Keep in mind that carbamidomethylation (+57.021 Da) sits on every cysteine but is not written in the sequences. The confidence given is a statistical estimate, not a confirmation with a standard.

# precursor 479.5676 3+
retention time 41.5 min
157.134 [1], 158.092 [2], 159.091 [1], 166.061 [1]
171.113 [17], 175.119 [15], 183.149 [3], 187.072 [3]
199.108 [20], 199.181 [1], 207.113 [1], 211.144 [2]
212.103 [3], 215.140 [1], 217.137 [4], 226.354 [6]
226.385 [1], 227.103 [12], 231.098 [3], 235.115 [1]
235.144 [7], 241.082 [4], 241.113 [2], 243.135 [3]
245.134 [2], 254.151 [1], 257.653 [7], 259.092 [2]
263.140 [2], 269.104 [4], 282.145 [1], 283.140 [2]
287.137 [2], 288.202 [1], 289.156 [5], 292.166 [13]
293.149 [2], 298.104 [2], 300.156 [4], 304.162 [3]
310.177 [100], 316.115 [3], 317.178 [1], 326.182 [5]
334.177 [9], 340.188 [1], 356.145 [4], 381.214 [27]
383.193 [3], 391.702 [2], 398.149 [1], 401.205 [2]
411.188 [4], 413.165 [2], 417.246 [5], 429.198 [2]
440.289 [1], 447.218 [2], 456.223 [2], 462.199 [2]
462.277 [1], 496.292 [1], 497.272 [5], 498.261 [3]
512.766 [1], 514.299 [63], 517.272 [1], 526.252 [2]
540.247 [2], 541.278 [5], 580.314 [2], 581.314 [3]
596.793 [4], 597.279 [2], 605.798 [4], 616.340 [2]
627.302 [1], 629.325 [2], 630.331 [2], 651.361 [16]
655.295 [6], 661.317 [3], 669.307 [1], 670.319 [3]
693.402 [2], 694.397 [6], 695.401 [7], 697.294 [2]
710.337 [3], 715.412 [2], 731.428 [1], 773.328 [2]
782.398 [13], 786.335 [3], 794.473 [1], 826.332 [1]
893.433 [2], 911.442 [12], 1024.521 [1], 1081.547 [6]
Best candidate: PEEGLEMHPLER (0.99)
PTMs: none
Elemental formula: C61H97N17O21S
Mass error: +3.1 ppm
Backbone bonds with an ion: 11 of 11
Source protein: Insulin receptor substrate 1 (IRS1, P35568)
Measured neutral mass: 1435.681 Da
Order not fixed by the main ion series: none
Identified fragments: y(1)-NH3 = 158.092, GL internal = 171.113, y(1) = 175.119, PL-CO internal = 183.149, EG internal = 187.072, a(2) = 199.108, PL internal = 211.144, LE-CO internal = 215.140, b(2) = 227.103, EE-CO internal = 231.098, EE-H2O internal = 241.082, LE internal = 243.135, y(4)++ = 257.653, EE internal = 259.092, EGL-H2O internal = 282.145, y(2)-NH3 = 287.137, EEG-H2O internal = 298.104, EGL internal = 300.156, y(2) = 304.162, EEG internal = 316.115, y(5)-H2O++ = 317.178, y(5)++ = 326.182, PLE internal = 340.188, b(3) = 356.145, y(6)-NH3++ = 383.193, y(6)++ = 391.702, EMH internal = 398.149, b(4) = 413.165, y(3) = 417.246, EEGL internal = 429.198, y(7)-H2O++ = 447.218, y(7)++ = 456.223, b(8)++ = 462.199, y(4)-H2O = 496.292, y(4)-NH3 = 497.272, y(8)++ = 512.766, y(4) = 514.299, b(5) = 526.252, y(9)++ = 541.278, y(10)-H2O++ = 596.793, y(10)-NH3++ = 597.279, y(10)++ = 605.798, a(6) = 627.302, y(5) = 651.361, b(6) = 655.295, y(11)-H2O++ = 661.317, y(11)++ = 670.319, y(6) = 782.398, b(7) = 786.335, y(7)-H2O = 893.433, y(7) = 911.442, y(8) = 1024.521, y(9) = 1081.547

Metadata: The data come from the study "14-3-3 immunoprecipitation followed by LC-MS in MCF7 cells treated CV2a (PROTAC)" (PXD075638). Sample source (organism): Homo sapiens. The study tests whether a molecular glue-based PROTAC (CV2a), linking a 14-3-3/ERα stabilizer to a VHL ligand, stabilizes the 14-3-3/ERα complex in cells. MCF7 cells were treated with vehicle (DMSO) or 10 µM CV2a for 6 or 24 h, and endogenous 14-3-3 was immunoprecipitated and its interactors were profiled by label-free LC-MS/MS. The sample: strain: MCF7; material: cells; extract: pan-14-3-3 immunoprecipitation. The digesting enzyme was trypsin. How were the spectra acquired? On Orbitrap Exploris 480, using HCD.